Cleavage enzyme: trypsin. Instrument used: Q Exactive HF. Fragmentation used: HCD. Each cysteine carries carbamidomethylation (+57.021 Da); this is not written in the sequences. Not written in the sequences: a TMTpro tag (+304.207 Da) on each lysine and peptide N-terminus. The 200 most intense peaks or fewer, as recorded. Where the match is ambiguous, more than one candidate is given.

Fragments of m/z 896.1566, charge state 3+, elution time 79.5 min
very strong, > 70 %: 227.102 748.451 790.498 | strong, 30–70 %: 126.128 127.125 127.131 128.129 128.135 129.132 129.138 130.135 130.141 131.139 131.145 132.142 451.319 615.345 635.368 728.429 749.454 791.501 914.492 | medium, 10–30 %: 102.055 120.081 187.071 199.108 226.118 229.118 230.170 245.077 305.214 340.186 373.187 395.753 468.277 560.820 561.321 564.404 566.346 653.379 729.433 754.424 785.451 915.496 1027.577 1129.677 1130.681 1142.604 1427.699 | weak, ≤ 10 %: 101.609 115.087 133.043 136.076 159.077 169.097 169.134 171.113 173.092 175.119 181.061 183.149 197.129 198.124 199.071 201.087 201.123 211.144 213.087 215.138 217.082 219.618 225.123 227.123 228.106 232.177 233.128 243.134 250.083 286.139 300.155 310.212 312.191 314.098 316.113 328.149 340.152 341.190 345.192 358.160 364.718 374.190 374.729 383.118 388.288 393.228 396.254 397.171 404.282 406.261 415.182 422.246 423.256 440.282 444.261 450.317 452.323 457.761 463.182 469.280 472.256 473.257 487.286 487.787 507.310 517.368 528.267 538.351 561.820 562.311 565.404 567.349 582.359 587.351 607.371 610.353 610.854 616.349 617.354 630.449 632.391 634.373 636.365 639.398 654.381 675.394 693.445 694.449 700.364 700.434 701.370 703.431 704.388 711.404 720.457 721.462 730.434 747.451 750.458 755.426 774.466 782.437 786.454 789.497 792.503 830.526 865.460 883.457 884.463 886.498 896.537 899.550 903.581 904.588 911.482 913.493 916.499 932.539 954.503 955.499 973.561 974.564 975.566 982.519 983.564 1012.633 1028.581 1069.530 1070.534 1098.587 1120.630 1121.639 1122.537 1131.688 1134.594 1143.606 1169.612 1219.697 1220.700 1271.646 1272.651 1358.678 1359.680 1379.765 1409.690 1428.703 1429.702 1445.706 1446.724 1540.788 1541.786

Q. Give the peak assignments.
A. 451.32 y1 +K | 566.35 y2 +D | 653.38 y3 +S | 754.42 y4 +T | 954.50 y6 +AE | 1069.53 y7 +D | 406.26 b1 +T | 507.31 b2 +T | 635.37 b3 +Q | 748.45 b4 +I | 973.56 b6 +PQ | 1120.63 b7 +F | 1219.70 b8 +V | 865.46 y5-H2O | 607.37 a3 | 720.46 a4 | 286.14 DAV internal | 300.16 IDA internal | 316.11 DAE internal | 373.19 PQF internal | 415.18 VDAE internal | 472.26 PQFV internal | 700.36 PQFVID internal | 102.06 imm(E) | 120.08 imm(F) | 305.21 tag ion | 126.13 reporter | 127.13 reporter | 127.13 reporter | 128.13 reporter | 128.14 reporter | 129.13 reporter | 129.14 reporter | 130.14 reporter | 130.14 reporter | 131.14 reporter | 131.15 reporter | 132.14 reporter | 374.19 PQF internal iso1 | 452.32 y1 iso1 | 473.26 PQFV internal iso1 | 567.35 y2 iso1 | 636.37 b3 iso1 | 654.38 y3 iso1 | 701.37 PQFVID internal iso1 | 721.46 a4 iso1 | 749.45 b4 iso1 | 750.46 b4 iso2 | 755.43 y4 iso1 | 955.50 y6 iso1 | 974.56 b6 iso1 | 975.57 b6 iso2 | 1070.53 y7 iso1 | 1121.64 b7 iso1 | 1220.70 b8 iso1

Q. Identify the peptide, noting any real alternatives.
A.
1. TTQIPQFVIDAVDAETSDK (0.99)

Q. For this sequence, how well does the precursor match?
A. That is an error of +4.5 ppm, since the calculated m/z is 896.1526.

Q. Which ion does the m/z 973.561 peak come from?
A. m/z: 973.561 | Ion: b6 | Description: the first 6 residues (TTQIPQ), charge 1+